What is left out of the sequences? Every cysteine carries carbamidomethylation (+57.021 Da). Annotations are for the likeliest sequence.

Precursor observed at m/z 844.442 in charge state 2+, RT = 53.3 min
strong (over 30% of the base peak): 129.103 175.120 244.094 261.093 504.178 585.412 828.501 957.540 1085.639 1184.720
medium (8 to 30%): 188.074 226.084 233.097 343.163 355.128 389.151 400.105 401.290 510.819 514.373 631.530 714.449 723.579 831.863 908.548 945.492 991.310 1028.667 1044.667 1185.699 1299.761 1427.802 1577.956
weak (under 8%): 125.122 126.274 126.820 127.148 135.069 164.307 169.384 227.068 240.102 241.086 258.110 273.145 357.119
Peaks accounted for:
175.120	y1
233.097	a2
244.094	internal QD
258.110	internal EQ
261.093	b2
343.163	internal QDV
389.151	b3
401.290	y3
504.178	b4
514.373	y4
585.412	y5
714.449	y6
828.501	y7
957.540	y8
1085.639	y9
1184.720	y10
1427.802	y12
Match: MEQDVKENEALLLR - confident
Mods: none
Elemental formula: C71H122N20O25S
Explained intensity: 67%
Backbone bonds with an ion: 11 of 13
Order not fixed by the main ion series: M1-E2

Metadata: The biological material was derived from Homo sapiens. MS2 fragmentation method: HCD.